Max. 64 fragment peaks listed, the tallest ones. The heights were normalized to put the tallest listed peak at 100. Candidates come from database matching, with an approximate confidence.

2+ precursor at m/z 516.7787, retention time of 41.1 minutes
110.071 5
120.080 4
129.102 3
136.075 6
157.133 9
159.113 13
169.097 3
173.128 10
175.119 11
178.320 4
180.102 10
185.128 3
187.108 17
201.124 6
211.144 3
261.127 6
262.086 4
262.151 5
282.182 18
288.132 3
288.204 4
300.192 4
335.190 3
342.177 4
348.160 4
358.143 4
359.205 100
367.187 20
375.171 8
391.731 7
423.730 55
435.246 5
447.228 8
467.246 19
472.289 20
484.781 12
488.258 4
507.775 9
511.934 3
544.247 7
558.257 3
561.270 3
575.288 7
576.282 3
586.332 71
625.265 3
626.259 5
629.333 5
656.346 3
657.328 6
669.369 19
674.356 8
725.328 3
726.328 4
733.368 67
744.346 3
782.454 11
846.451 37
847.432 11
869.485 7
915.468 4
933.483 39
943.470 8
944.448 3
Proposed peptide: VSLM[+15.9949]NLPSR
Certainty: 0.99
Mods: oxidation on M4 | Calculated mass: 1031.5434 Da | Intensity explained: 85% | Cleavages seen: 8 of 8 | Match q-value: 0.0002 | Precursor neutral mass: 1031.543 Da | Order taken from the database: none
Annotated peaks:
359.205 y3+
586.332 y5+
733.368 y6+
423.730 y7++
933.483 y8+
846.451 y7+
367.187 y6++
472.289 y4+
467.246 y8++
669.369 y6-CH4SO+
282.182 b3-H2O+
187.108 b2+
159.113 a2+
484.781 prec-CH4SO++
782.454 y7-CH4SO+
175.119 y1+
173.128 int SL-CO
507.775 prec-H2O++
447.228 b4+
674.356 b6+
375.171 int LM[+15.9949]N
544.247 b5-NH3+
869.485 y8-CH4SO+
391.731 y7-CH4SO++
657.328 b6-NH3+
261.127 int LM[+15.9949]
201.124 int SL
262.151 y2+
435.246 y8-CH4SO++
915.468 y8-H2O+
300.192 b3+
488.258 int LM[+15.9949]NL
262.086 int M[+15.9949]N
342.177 y3-NH3+
348.160 int SLM[+15.9949]
656.346 b6-H2O+
169.097 b2-H2O+
335.190 y6-CH4SO++
561.270 b5+
211.144 int LP

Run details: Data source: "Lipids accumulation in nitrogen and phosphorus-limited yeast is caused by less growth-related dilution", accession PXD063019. Species listed for the study: Yarrowia lipolytica and Rhodotorula toruloides. Sample conditions: strain: IFO0880; material: cells; method: label-free data-dependent acquisition, Orbitrap Fusion Lumos. Protease: trypsin. The fragments were produced by HCD.